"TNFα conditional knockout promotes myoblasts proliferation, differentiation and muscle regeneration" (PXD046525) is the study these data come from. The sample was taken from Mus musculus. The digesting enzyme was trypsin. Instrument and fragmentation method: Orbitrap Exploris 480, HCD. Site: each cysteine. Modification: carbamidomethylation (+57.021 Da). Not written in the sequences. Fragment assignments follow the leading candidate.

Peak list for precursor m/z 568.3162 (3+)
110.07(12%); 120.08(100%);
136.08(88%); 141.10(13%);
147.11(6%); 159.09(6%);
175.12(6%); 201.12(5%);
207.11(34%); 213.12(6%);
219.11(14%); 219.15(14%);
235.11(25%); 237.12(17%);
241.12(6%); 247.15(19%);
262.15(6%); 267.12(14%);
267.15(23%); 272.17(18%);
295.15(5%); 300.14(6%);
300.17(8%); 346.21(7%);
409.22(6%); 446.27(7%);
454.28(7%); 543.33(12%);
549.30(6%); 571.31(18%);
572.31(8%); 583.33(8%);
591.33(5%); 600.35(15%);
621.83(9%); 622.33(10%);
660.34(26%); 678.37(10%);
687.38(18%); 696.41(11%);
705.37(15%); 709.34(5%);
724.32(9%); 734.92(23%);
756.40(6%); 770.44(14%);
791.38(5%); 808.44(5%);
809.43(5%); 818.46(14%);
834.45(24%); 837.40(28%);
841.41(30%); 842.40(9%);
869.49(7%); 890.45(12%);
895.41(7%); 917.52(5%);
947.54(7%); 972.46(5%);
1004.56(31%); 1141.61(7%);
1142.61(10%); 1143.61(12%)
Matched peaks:
| m/z | ion |
|---|---|
| 175.12 | y1 +R |
| 262.15 | y2 +S |
| 446.27 | y4 +AI |
| 543.33 | y5 +P |
| 272.17 | y5²⁺ |
| 600.35 | y6 +G |
| 687.38 | y7 +S |
| 834.45 | y8 +F |
| 947.54 | y9 +I |
| 1004.56 | y10 +G |
| 1141.61 | y11 +H |
| 571.31 | y11²⁺ |
| 621.83 | y12²⁺ +T |
| 678.37 | y13²⁺ +L |
| 734.92 | y14²⁺ +I |
| 770.44 | y15²⁺ +A |
| 235.11 | b2 +YA |
| 756.40 | b7 |
| 869.49 | b8 +I |
| 583.33 | y6-NH3 |
| 409.22 | y8-NH3²⁺ |
| 1142.61 | b11-H2O |
| 207.11 | a2 |
| 201.12 | internal-IS |
| 110.07 | imm(H) |
| 120.08 | imm(F) |
| 136.08 | imm(Y) |
| 622.33 | y12²⁺+i |
| 1143.61 | b11-H2O+i |
ID: YAILTHGIFSGPAISR [confident, 99%]
Mods: none
Elemental formula: C79H123N21O21
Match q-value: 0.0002
Termini: one end was not made by the enzyme